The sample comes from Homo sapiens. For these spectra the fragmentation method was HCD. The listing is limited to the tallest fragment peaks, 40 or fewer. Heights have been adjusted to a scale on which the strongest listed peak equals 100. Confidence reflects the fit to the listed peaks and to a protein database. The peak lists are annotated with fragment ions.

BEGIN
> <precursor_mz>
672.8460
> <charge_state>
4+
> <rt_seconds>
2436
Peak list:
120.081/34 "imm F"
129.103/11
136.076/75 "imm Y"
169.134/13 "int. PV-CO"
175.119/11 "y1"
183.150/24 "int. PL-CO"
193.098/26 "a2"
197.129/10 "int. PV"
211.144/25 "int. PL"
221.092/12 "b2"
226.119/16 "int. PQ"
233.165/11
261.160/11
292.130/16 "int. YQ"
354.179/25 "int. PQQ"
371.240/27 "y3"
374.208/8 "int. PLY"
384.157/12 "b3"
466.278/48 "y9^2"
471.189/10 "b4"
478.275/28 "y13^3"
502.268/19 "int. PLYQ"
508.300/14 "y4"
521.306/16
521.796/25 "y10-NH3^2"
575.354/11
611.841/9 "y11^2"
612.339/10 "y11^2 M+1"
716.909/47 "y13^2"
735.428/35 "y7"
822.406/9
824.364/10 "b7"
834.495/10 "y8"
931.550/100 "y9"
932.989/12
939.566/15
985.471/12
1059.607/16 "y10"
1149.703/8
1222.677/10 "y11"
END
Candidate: GYYSPQQPSTFPLYQPVGGIHPVR (firm, 99%)
Modified residues: none; Precursor mass error: +2.0 ppm; From protein: Phospholipid scramblase 4 (PLSCR4, Q9NRQ2); Organism: Homo sapiens; Measured neutral mass: 2687.355 Da; Stretches of unproven order: G1-Y2, P5-Q7, P8-F11, P12-L13, G18-I20, P22-V23